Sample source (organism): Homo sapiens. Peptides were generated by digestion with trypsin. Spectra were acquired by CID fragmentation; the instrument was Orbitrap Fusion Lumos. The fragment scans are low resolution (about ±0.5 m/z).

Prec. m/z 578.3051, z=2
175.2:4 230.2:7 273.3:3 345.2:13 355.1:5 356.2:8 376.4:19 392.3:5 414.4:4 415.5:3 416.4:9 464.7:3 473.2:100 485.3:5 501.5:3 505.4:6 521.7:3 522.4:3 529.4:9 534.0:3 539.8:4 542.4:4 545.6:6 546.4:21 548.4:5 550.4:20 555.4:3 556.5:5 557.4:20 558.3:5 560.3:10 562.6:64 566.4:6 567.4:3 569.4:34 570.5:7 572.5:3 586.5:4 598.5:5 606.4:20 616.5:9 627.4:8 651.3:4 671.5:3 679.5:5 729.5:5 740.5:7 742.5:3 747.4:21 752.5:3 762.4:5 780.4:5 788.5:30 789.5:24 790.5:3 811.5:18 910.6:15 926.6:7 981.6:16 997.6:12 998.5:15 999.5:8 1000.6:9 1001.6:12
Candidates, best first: {"(+229.16)-DAISMYAR": "secure, 99%"}
Chemical formula: C47[13C]4H83N12[15N]O15S; Monoisotopic mass: 1154.5957 Da; Error: -0.0 ppm; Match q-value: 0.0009; Neutral mass: 1154.596 Da; Order taken from the database: none
Marked peaks: {"569.4": "p-H2O++", "747.4": "b5+", "811.5": "y7+", "981.6": "b7+", "910.6": "b6+", "345.2": "b1+", "529.4": "b3+", "416.4": "b2+", "616.5": "b4+", "627.4": "y5+", "740.5": "y6+", "729.5": "b5-H2O+", "598.5": "b4-H2O+", "392.3": "y3-NH3+", "175.2": "y1+", "501.5": "a3+", "522.4": "y4-H2O+"}